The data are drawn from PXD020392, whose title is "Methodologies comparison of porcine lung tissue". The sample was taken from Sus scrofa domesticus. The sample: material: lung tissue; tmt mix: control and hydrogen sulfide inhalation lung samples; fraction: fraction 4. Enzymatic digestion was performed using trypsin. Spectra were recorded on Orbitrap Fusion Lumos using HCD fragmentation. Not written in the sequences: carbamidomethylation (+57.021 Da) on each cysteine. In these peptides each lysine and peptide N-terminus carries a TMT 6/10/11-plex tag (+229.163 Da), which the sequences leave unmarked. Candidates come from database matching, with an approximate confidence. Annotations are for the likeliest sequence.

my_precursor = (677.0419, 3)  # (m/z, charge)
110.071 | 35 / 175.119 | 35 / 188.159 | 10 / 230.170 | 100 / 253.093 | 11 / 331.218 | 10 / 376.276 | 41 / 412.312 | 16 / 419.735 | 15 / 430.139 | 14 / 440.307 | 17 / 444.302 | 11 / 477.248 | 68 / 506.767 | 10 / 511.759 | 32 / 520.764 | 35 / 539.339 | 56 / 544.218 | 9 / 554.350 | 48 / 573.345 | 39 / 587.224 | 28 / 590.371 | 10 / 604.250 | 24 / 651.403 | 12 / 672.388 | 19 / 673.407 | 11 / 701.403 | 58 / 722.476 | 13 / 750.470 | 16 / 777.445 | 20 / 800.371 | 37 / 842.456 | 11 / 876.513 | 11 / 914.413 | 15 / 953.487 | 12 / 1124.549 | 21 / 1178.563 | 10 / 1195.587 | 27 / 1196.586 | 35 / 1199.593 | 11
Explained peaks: [(376.276, "y1"), (539.339, "y2"), (777.445, "y4"), (876.513, "y5"), (331.218, "b1"), (444.302, "b2"), (573.345, "b3"), (701.403, "b4"), (419.735, "b5(2+)"), (953.487, "b6"), (477.248, "b6(2+)"), (520.764, "b7(2+)"), (511.759, "b7-H2O(2+)"), (673.407, "a4"), (253.093, "int(HD)"), (110.071, "imm. H"), (230.170, "intact tag")]
Top hit: TLEQHDSIVTHYK [99%]
Modifications: only the fixed ones | Formula: C85[13C]8H147N21[15N]2O27 | Calculated mass: 2028.1046 Da | Precursor error: -0.4 ppm | Cleavages seen: 11 of 12 | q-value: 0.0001 | Precursor neutral mass: 2028.104 Da